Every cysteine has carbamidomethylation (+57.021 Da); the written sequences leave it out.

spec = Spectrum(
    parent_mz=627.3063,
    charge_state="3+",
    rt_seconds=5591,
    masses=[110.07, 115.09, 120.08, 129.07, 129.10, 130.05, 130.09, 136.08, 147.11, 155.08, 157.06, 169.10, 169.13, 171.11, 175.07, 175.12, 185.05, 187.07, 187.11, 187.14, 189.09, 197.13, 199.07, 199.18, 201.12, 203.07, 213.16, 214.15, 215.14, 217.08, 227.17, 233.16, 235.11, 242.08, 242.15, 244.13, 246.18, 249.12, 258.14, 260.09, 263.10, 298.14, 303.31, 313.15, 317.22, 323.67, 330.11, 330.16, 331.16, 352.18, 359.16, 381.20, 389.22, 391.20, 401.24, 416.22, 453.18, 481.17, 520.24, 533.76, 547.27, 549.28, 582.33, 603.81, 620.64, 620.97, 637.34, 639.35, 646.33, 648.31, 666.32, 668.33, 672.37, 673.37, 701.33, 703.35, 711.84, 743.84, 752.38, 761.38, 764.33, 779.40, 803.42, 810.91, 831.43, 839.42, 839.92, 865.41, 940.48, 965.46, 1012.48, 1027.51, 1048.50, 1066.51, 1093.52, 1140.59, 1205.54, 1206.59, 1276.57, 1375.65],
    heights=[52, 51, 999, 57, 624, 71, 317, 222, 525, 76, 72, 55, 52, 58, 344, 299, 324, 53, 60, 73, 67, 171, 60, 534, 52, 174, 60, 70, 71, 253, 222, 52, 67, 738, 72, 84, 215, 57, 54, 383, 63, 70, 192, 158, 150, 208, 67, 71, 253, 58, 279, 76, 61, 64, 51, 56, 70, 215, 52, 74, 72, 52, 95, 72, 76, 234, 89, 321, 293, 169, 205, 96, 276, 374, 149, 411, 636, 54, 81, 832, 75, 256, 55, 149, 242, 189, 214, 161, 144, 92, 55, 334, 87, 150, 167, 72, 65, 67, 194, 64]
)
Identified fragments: 147.11 [y1 +K]; 246.18 [y2 +V]; 317.22 [y3 +A]; 831.43 [y7]; 416.22 [y7++]; 1093.52 [y9 +FD]; 547.27 [y9++]; 1206.59 [y10 +L]; 603.81 [y10++]; 668.33 [y11++ +E]; 711.84 [y12++ +S]; 761.38 [y13++ +V]; 810.91 [y14++ +V]; 839.42 [y15++ +G]; 203.07 [b2 +DS]; 260.09 [b3 +G]; 359.16 [b4 +V]; 129.10 [y1-H2O]; 130.09 [y1-NH3]; 752.38 [y13-H2O++]; 185.05 [b2-H2O]; 242.08 [b3-H2O]; 175.07 [a2]; 331.16 [a4]; 169.10 [internal VS-H2O]; 171.11 [internal AV]; 187.07 [internal DA]; 187.11 [internal VS]; 189.09 [internal SE-CO]; 199.07 [internal SE-H2O]; 217.08 [internal SE]; 235.11 [internal FD-CO]; 244.13 [internal SGV]; 263.10 [internal FD]; 330.16 [internal SEL]; 120.08 [imm(F)]; 839.92 [y15++ M+1]
Candidate: DSGVVSELFDERNDAVK [0.99]
Calculated monoisotopic mass: 1878.8959 Da
Mass error: +0.6 ppm
Cleavages seen: 11 of 16
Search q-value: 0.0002
Neutral mass: 1878.897 Da
Order not shown by the fragments: D1-S2, F9-D10, E11-D14
Further peaks fit a co-eluting peptide: HGLEQTIADTLGPGGIM[Oxidation]R, charge 3, m/z 627.99; its peaks: 175.12 [y1]; 549.28 [y5]; 646.33 [y6]; 666.32 [b6]; 703.35 [y7]; 779.40 [b7]; 965.46 [b9]; 1066.51 [b10]

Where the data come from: The peptides come from proteins digested with trypsin. Analysis was carried out on Q Exactive HF.